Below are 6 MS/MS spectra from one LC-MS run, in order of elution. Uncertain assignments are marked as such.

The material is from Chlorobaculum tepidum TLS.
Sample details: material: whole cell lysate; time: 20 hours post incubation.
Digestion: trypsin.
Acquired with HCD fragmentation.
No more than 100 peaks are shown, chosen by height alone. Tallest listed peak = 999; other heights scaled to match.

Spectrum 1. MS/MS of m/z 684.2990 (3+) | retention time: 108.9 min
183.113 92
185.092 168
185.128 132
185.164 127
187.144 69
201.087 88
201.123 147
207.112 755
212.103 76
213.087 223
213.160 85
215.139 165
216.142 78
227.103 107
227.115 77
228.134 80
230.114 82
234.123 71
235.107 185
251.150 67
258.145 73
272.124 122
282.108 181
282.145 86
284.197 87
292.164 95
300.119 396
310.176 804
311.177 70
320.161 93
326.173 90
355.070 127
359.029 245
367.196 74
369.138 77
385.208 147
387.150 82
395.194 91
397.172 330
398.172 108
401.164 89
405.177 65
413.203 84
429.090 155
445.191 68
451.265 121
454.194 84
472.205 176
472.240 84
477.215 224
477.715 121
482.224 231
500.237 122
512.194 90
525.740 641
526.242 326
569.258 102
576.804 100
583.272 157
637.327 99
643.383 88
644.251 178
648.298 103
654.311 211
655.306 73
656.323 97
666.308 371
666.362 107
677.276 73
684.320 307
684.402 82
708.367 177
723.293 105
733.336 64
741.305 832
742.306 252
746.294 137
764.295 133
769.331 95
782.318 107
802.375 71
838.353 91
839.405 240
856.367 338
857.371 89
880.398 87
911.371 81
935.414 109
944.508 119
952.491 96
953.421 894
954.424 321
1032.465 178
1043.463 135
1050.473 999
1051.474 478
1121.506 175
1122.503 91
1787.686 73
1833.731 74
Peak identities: [(185.092, "internal PS"), (207.112, "a2"), (212.103, "internal ATG-H2O"), (230.114, "internal ATG"), (235.107, "b2"), (282.108, "internal PSD-H2O"), (282.145, "internal PPS"), (292.164, "y2-H2O"), (300.119, "internal PSD"), (310.176, "y2"), (311.177, "y2 13C"), (397.172, "internal PPSD"), (398.172, "internal PPSD 13C"), (405.177, "b4-H2O"), (472.205, "internal PSDAT"), (477.215, "y9++"), (477.715, "y9++ 13C"), (482.224, "y4"), (525.740, "y10++"), (526.242, "y10++ 13C"), (569.258, "internal PPSDAT"), (583.272, "y5"), (654.311, "y6"), (764.295, "b9-H2O"), (769.331, "y7"), (782.318, "b9"), (838.353, "y8-H2O"), (856.367, "y8"), (857.371, "y8 13C"), (911.371, "b10-H2O"), (935.414, "y9-H2O"), (953.421, "y9"), (954.424, "y9 13C"), (1032.465, "y10-H2O"), (1050.473, "y10"), (1051.474, "y10 13C"), (1121.506, "y11"), (1122.503, "y11 13C")]
Leading candidate: SFSTGGGMGFAPPSDATGDYK isolated at M+1 99%

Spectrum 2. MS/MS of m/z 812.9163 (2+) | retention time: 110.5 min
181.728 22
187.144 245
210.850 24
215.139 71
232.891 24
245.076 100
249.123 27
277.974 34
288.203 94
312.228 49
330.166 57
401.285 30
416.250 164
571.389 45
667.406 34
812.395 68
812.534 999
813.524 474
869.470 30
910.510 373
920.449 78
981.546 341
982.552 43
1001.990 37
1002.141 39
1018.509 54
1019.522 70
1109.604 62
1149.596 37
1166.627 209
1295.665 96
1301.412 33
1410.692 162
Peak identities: [(187.144, "a2"), (215.139, "b2"), (245.076, "internal DE"), (288.203, "y2"), (330.166, "b3"), (401.285, "y3"), (571.389, "y5"), (910.510, "y9"), (981.546, "y10"), (982.552, "y10 13C"), (1109.604, "y11"), (1149.596, "y12-NH3"), (1166.627, "y12"), (1295.665, "y13"), (1410.692, "y14")]
Leading candidate: TLDEGQAGD[Dehydrated]NAGLLLR 85%; or other 15%

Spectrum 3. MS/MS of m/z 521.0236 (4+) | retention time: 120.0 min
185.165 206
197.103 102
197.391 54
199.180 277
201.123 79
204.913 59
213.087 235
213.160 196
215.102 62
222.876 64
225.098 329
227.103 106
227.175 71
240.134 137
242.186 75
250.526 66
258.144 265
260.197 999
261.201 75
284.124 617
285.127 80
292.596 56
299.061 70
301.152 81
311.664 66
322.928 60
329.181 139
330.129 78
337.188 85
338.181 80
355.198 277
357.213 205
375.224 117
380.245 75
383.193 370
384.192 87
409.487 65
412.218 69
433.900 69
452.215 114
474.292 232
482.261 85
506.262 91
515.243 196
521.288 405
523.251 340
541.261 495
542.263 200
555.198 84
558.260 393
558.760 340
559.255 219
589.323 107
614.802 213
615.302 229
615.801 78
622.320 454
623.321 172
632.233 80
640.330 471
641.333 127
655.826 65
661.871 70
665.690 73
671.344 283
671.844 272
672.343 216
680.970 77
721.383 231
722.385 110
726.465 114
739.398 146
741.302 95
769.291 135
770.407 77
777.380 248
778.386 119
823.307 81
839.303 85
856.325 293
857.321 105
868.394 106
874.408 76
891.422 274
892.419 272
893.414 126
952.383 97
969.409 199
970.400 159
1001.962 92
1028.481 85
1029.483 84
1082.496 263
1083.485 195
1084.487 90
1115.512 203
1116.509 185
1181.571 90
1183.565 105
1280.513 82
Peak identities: [(185.165, "internal VL-CO"), (197.103, "internal SH-CO"), (199.180, "internal LI-CO"), (201.123, "internal IS"), (213.087, "internal PD"), (213.160, "internal VL"), (215.102, "internal DV"), (225.098, "internal SH"), (227.103, "b4-NH3++"), (227.175, "internal LI"), (240.134, "b2-H2O"), (242.186, "y2-H2O"), (258.144, "b2"), (260.197, "y2"), (261.201, "y2 13C"), (284.124, "internal PDA"), (285.127, "internal PDA 13C"), (311.664, "b6-H2O++"), (330.129, "internal DVD"), (337.188, "b3-H2O"), (338.181, "internal ISH"), (355.198, "b3"), (357.213, "y3-H2O"), (375.224, "y3"), (383.193, "internal PDAV"), (384.192, "internal PDAV 13C"), (412.218, "internal KPDA"), (452.215, "b4-H2O"), (474.292, "y4"), (482.261, "internal PDAVV"), (523.251, "b5-H2O"), (541.261, "b5"), (542.263, "b5 13C"), (558.260, "y10++"), (558.760, "y10++ 13C"), (589.323, "y5"), (614.802, "y11++"), (615.302, "y11++ 13C"), (615.801, "y11++ 13C2"), (622.320, "b6-H2O"), (623.321, "b6-H2O 13C"), (640.330, "b6"), (641.333, "b6 13C"), (671.344, "y12++"), (671.844, "y12++ 13C"), (672.343, "y12++ 13C2"), (721.383, "b7-H2O"), (722.385, "b7-H2O 13C"), (739.398, "b7"), (770.407, "y14++"), (777.380, "y7"), (778.386, "y7 13C"), (891.422, "y8"), (892.419, "y8 13C"), (1028.481, "y9"), (1029.483, "y9 13C"), (1115.512, "y10"), (1116.509, "y10 13C")]
Leading candidate: EKPDAVVLISHNGMDVDIK isolated at M+1 99%

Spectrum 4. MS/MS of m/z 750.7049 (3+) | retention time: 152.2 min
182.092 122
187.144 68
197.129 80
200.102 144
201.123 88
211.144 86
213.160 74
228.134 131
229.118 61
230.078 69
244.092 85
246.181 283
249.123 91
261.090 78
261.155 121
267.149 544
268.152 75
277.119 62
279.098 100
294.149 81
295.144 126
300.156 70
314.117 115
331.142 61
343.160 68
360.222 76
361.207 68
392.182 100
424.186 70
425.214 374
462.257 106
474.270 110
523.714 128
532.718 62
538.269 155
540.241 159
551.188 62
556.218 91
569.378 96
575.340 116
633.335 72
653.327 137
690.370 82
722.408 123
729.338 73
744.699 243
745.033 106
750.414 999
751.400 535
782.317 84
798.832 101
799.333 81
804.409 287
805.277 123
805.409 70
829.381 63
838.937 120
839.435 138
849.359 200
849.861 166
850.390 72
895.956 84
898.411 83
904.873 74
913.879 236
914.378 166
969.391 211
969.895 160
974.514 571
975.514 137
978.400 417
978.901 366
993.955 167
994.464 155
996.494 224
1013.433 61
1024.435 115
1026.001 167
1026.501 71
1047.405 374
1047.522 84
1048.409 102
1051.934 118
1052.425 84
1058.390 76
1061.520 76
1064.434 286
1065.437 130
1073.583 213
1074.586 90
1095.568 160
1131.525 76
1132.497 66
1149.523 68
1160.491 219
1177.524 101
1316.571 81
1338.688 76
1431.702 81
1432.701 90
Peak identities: [(182.092, "b2-H2O"), (200.102, "b2"), (246.181, "y2"), (314.117, "b3-NH3"), (331.142, "b3"), (343.160, "internal IND"), (361.207, "y3"), (462.257, "y4"), (556.218, "b5-H2O"), (575.340, "y5"), (690.370, "y6"), (744.699, "prec-H2O+++"), (745.033, "prec-H2O+++ 13C"), (804.409, "y7"), (805.277, "b7-NH3"), (805.409, "y7 13C"), (838.937, "y15++"), (839.435, "y15++ 13C"), (895.956, "y16++"), (974.514, "y9"), (975.514, "y9 13C"), (1026.001, "y18++"), (1026.501, "y18++ 13C"), (1047.405, "b9-NH3"), (1048.409, "b9-NH3 13C"), (1061.520, "y19++"), (1064.434, "b9"), (1065.437, "b9 13C"), (1073.583, "y10"), (1074.586, "y10 13C"), (1149.523, "a10"), (1160.491, "b10-NH3"), (1177.524, "b10"), (1316.571, "b12-NH3")]
Leading candidate: QAMENPEIEIVGINDLTDVK + a sodium ion in place of a proton (+21.982 Da) (site open) 90%

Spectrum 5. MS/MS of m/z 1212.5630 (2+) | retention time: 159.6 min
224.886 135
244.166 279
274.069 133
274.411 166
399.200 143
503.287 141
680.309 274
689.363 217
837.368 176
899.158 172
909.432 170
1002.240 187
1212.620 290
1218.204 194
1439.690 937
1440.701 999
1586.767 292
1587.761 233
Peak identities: [(244.166, "y2"), (503.287, "y5"), (680.309, "internal PGTYNF"), (689.363, "y6"), (837.368, "b8"), (1439.690, "y13"), (1440.701, "y13 13C"), (1586.767, "y14"), (1587.761, "y14 13C")]
Leading candidate: GESTEGYLFPGTYNFAWASTPK isolated at M+1 60%; or other 40%

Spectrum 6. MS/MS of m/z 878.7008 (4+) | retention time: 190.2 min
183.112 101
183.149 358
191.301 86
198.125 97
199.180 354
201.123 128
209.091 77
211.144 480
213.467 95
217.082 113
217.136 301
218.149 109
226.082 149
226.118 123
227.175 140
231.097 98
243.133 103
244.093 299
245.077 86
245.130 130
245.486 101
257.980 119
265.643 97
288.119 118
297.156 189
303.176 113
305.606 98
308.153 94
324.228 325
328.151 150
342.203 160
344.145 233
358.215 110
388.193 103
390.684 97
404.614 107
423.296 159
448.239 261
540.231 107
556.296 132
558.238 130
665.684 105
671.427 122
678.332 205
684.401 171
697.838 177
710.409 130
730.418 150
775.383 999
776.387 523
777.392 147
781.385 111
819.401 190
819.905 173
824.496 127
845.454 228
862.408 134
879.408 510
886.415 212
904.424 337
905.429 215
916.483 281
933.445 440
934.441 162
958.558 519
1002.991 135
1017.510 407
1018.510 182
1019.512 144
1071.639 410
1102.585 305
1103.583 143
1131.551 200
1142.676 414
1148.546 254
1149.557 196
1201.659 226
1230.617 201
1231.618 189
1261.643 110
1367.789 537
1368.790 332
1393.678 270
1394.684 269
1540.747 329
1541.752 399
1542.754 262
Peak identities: [(199.180, "a2"), (201.123, "y2-NH3"), (218.149, "y2"), (227.175, "b2"), (288.119, "internal SEA"), (324.228, "internal PLI"), (328.151, "internal EPT"), (342.203, "b3"), (358.215, "internal FPL"), (388.193, "y7++"), (423.296, "internal PLIV"), (448.239, "y4"), (558.238, "internal PTETE"), (678.332, "y6"), (775.383, "y7"), (776.387, "y7 13C"), (777.392, "y7 13C2"), (819.401, "b14++"), (819.905, "b14++ 13C"), (862.408, "b7"), (886.415, "y8-H2O"), (904.424, "y8"), (905.429, "y8 13C"), (933.445, "b8"), (934.441, "b8 13C"), (1017.510, "y9"), (1018.510, "y9 13C"), (1019.512, "y9 13C2"), (1131.551, "b10"), (1148.546, "y10"), (1149.557, "y10 13C"), (1230.617, "b11"), (1231.618, "b11 13C"), (1261.643, "y11"), (1393.678, "b12"), (1394.684, "b12 13C"), (1540.747, "b13"), (1541.752, "b13 13C"), (1542.754, "b13 13C2")]
Leading candidate: LLDYGYHAPTVYFPLIVSEALMIEPTETEAK isolated at M+1 99%